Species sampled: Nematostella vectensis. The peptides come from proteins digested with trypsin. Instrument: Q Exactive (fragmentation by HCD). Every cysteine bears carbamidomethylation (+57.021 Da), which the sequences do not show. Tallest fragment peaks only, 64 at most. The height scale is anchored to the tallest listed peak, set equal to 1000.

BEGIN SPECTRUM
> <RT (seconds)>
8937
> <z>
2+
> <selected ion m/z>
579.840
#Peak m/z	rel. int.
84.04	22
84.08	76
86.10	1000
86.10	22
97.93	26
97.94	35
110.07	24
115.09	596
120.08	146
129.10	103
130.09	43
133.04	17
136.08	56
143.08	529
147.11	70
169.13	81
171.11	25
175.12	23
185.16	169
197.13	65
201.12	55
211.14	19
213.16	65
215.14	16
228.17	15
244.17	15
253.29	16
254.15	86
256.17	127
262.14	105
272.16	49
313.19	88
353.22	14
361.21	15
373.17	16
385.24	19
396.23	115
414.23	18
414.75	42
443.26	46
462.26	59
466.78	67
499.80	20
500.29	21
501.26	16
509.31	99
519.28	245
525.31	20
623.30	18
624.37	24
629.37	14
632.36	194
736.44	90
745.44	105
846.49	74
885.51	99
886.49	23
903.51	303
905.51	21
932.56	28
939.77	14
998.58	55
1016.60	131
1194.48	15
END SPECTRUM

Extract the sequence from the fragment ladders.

Neutral mass 1157.665 Da (precursor m/z 579.840, 2+).

y series (read from the C-terminus; start 19.018, water plus a proton):
y1 147.11: +128.09 = K
y2 262.14: +115.03 = D
y3 361.21: +99.07 = V
y4 462.26: +101.05 = T
y5 519.28: +57.02 = G
y6 632.36: +113.08 = L/I
y7 745.44: +113.08 = L/I
y8 846.49: +101.05 = T
y9 903.51: +57.02 = G
y10 1016.60: +113.09 = L/I
Whole peptide (MH+) minus the last y ion: 142.07 = perhaps A + A

In the b series, reading runs from the N-terminus and begins at a proton (1.007):
b ion 143.08: +142.07 = perhaps A + A
b ion 256.17: +113.09 = L/I
b ion 313.19: +57.02 = G
b ion 414.23: +101.04 = T

That gives <142.07>LGTLLGTVDK; these steps do not settle the rest. Leu and Ile weigh the same, so both are written L.

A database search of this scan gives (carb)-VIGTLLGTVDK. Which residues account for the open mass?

(carb)-V accounts for the 142.07 gap (calc. 142.074).
The whole peptide comes to 1157.666 Da, against 1157.665 measured.

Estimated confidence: 85%
Peak identities: 147.11 is y1, 262.14 is y2, 361.21 is y3, 462.26 is y4, 519.28 is y5, 632.36 is y6, 745.44 is y7, 846.49 is y8, 903.51 is y9, 1016.60 is y10, 143.08 is b1, 256.17 is b2, 313.19 is b3, 414.23 is b4, 129.10 is y1-H2O, 130.09 is y1-NH3, 501.26 is y5-H2O, 414.75 is y8-H2O++, 885.51 is y9-H2O, 886.49 is y9-NH3, 443.26 is y9-H2O++, 998.58 is y10-H2O, 499.80 is y10-H2O++, 500.29 is y10-NH3++, 396.23 is b4-H2O, 509.31 is b5-H2O, 115.09 is a1, 228.17 is a2, 171.11 is internal IG, 197.13 is internal TL-H2O, 201.12 is internal TV, 215.14 is internal TL, 254.15 is internal IGT-H2O, 272.16 is internal IGT, 373.17 is internal GTVD, 385.24 is internal IGTL, 84.08 is imm(K-NH3), 86.10 is imm(L/I)